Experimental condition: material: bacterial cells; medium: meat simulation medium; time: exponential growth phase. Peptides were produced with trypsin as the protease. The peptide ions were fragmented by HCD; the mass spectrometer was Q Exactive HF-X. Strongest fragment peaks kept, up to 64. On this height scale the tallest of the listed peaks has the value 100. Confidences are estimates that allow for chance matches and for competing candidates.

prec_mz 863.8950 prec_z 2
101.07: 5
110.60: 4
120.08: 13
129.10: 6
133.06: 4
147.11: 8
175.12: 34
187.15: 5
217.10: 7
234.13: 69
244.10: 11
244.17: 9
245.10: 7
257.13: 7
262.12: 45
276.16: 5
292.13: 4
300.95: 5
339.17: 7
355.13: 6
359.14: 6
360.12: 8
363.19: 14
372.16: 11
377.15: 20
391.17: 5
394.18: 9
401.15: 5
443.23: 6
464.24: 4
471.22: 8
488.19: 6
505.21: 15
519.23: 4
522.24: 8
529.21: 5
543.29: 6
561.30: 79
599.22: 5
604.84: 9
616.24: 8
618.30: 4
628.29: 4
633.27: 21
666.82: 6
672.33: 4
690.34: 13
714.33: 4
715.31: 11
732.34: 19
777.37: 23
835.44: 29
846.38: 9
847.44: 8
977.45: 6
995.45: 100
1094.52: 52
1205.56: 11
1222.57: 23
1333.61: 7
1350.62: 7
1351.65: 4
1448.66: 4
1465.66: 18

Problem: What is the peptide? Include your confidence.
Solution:
1) NFDQQVMSSEPTSEK (firm)

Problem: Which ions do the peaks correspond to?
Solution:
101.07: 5 [immonium Q]
110.60: 4 [none]
120.08: 13 [immonium F]
129.10: 6 [y1-H2O]
133.06: 4 [none]
147.11: 8 [y1]
175.12: 34 [none]
187.15: 5 [none]
217.10: 7 [none]
234.13: 69 [a2]
244.10: 11 [internal DQ]
244.17: 9 [none]
245.10: 7 [b2-NH3]
257.13: 7 [internal QQ]
262.12: 45 [b2]
276.16: 5 [none]
292.13: 4 [none]
300.95: 5 [none]
339.17: 7 [none]
355.13: 6 [none]
359.14: 6 [b3-H2O]
360.12: 8 [b3-NH3]
363.19: 14 [y3]
372.16: 11 [internal DQQ]
377.15: 20 [b3]
391.17: 5 [internal FDQ]
394.18: 9 [none]
401.15: 5 [none]
443.23: 6 [none]
464.24: 4 [y4]
471.22: 8 [internal DQQV]
488.19: 6 [b4-NH3]
505.21: 15 [b4]
519.23: 4 [none]
522.24: 8 [none]
529.21: 5 [none]
543.29: 6 [y5-H2O]
561.30: 79 [y5]
599.22: 5 [none]
604.84: 9 [none]
616.24: 8 [b5-NH3]
618.30: 4 [none]
628.29: 4 [none]
633.27: 21 [b5]
666.82: 6 [y12-H2O(2+)]
672.33: 4 [y6-H2O]
690.34: 13 [y6]
714.33: 4 [b6-H2O]
715.31: 11 [b6-NH3]
732.34: 19 [b6]
777.37: 23 [y7]
835.44: 29 [none]
846.38: 9 [none]
847.44: 8 [none]
977.45: 6 [none]
995.45: 100 [y9]
1094.52: 52 [y10]
1205.56: 11 [y11-NH3]
1222.57: 23 [y11]
1333.61: 7 [y12-NH3]
1350.62: 7 [y12]
1351.65: 4 [none]
1448.66: 4 [none]
1465.66: 18 [y13]